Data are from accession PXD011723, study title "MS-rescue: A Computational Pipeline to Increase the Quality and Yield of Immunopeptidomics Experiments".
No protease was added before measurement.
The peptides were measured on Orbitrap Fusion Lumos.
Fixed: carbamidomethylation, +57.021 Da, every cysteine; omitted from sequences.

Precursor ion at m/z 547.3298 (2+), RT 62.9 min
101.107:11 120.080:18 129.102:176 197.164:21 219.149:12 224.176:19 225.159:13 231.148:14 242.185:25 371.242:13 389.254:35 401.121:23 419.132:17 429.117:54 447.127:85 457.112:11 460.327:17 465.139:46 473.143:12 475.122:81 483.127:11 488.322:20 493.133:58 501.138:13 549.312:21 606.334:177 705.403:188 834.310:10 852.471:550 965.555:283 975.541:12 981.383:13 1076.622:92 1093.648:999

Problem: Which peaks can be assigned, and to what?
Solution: precursor at 1093.648, y7 at 852.471, y8 at 965.555, y6 at 705.403, y5 at 606.334, b3 at 389.254, b2 at 242.185, y4 at 549.312, b4 at 488.322, b2-H2O at 224.176, F immonium at 120.080, a4 at 460.327, b3-H2O at 371.242, b2-NH3 at 225.159, a1 at 101.107

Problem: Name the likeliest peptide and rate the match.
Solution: KLFVGFLNR
Estimated probability: 0.99

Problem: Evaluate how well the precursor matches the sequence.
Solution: The computed m/z is 547.3295; the error is therefore +0.6 ppm.

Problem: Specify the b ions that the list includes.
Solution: b2, b3 and b4.

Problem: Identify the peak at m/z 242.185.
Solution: At m/z 242.185 the ion is b2, which denotes the first 2 residues (KL), charge 1+.

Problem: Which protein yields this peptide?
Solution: Sphingomyelin phosphodiesterase 4 (SMPD4, Q9NXE4), residues 482 to 490.